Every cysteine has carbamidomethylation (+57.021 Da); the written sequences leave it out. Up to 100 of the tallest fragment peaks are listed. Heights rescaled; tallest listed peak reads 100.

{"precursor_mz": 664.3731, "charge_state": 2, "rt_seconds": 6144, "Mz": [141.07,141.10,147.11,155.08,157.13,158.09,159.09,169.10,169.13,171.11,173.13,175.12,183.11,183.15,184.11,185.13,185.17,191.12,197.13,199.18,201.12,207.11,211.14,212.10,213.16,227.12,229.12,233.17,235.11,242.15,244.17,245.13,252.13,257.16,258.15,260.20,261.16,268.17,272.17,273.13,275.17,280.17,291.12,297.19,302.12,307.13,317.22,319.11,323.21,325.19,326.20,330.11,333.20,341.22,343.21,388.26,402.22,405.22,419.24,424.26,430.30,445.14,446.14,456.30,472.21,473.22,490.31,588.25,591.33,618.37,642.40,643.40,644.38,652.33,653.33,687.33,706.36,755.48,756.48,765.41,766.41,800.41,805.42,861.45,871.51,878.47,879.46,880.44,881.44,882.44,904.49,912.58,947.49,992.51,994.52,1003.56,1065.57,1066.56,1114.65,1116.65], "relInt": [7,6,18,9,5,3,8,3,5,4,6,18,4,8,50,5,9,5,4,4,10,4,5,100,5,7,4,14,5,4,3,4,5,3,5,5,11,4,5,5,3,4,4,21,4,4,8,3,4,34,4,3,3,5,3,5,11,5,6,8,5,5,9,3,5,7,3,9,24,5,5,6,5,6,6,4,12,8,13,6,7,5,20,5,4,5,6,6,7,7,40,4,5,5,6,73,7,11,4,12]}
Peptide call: (+26)-NAIVVVDATPFR
Assignment confidence: 90%
Mods: an acetaldehyde adduct on the N-terminus | Species: Bombyx mori
Identified fragments: 141.07 [b1], 157.13 [AI-CO internal], 158.09 [y1-NH3], 175.12 [y1], 184.11 [a2], 185.13 [AI internal], 185.17 [IV-CO internal], 212.10 [b2], 213.16 [IV internal], 245.13 [PF internal], 297.19 [a3], 325.19 [b3], 402.22 [y3-NH3], 419.24 [y3], 424.26 [b4], 591.33 [y5], 706.36 [y6], 805.42 [y7], 904.49 [y8], 1003.56 [y9], 1116.65 [y10]

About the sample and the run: Organism: Bombyx mori. Experimental condition: material: whole animal; time: pupa, day 3 post-pupation; stage: pupa. Cleavage enzyme: trypsin. The peptide ions were fragmented by HCD; the mass spectrometer was Orbitrap Exploris 480.